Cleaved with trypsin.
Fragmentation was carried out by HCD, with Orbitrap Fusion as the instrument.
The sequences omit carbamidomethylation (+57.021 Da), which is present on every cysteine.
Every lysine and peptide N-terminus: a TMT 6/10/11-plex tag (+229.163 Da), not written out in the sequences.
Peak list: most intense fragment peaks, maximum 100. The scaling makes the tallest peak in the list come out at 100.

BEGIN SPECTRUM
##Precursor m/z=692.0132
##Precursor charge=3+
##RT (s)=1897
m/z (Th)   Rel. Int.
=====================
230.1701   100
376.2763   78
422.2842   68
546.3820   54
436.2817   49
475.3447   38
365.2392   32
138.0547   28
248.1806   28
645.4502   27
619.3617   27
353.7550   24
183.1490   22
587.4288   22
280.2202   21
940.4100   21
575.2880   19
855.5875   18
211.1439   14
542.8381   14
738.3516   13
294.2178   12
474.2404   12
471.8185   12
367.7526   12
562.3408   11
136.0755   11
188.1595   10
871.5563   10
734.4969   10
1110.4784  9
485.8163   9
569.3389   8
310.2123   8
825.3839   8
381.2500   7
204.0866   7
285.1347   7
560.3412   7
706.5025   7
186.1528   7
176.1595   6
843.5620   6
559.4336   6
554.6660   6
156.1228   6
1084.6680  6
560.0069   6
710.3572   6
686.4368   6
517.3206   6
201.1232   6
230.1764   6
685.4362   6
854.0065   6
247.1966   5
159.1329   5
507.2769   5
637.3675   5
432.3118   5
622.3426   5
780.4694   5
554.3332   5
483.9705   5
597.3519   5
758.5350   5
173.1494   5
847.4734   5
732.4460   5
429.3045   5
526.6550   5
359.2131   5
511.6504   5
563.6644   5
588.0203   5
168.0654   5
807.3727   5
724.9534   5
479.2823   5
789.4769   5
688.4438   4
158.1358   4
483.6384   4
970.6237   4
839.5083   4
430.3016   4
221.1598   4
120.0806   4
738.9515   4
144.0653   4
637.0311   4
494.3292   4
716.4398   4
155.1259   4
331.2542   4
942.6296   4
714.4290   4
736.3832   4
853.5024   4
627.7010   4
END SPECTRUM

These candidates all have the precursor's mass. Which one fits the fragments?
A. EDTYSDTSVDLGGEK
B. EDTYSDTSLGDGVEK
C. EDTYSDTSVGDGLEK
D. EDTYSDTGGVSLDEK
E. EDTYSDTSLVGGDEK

EDTYSDTSVDLGGEK, labeled A. b and y ion matches: 11 for A, 7 for B, 8 for C, 7 for D and 7 for E.

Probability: 0.99
Annotated peaks:
mz,ion
136.0755,imm Y
230.1701,cleaved tag
359.2131,b(1)
376.2763,y(1)
474.2404,b(2)
562.3408,y(3)
575.2880,b(3)
619.3617,y(4)
710.3572,a(4)
714.4290,y(5)-H2O
732.4460,y(5)
738.3516,b(4)
807.3727,b(5)-H2O
825.3839,b(5)
847.4734,y(6)
940.4100,b(6)
1110.4784,b(8)-H2O